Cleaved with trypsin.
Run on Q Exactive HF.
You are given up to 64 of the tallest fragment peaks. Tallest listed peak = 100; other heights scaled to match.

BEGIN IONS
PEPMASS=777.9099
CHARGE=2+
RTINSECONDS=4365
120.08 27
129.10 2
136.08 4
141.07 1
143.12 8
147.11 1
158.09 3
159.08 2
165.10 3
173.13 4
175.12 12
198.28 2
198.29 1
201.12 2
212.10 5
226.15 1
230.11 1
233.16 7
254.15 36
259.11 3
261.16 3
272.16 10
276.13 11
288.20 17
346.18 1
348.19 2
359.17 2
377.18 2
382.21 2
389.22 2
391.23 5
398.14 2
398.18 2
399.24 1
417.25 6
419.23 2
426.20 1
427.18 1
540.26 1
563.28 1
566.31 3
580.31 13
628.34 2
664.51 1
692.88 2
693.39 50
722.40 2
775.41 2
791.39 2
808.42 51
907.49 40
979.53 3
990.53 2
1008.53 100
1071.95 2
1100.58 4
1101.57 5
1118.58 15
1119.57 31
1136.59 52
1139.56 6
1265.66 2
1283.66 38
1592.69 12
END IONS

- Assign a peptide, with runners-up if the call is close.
  1) ASLFQTVDLYELR	confident

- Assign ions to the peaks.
  1008.53 y8, 1136.59 y9, 808.42 y6, 693.39 y5, 907.49 y7, 1283.66 y10, 254.15 b3-H2O, 1119.57 y9-NH3, 120.08 immonium F, 288.20 y2, 1118.58 y9-H2O, 580.31 y4, 175.12 y1, 276.13 internal FQ, 272.16 b3, 233.16 internal LF-CO, 417.25 y3, 391.23 a4, 212.10 internal QT-H2O, 136.08 immonium Y, 173.13 internal SL-CO, 261.16 internal LF, 158.09 y1-NH3, 990.53 y8-H2O, 359.17 internal FQT-H2O, 1265.66 y10-H2O, 419.23 b4, 159.08 b2, 377.18 internal FQT, 348.19 internal SLF, 201.12 internal SL, 791.39 y6-NH3, 389.22 internal LFQ, 141.07 b2-H2O, 563.28 y4-NH3, 230.11 internal QT, 399.24 y3-H2O

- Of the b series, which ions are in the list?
  b2, b3 and b4.

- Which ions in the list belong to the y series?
  y1, y2, y3, y4, y5, y6, y7, y8, y9 and y10.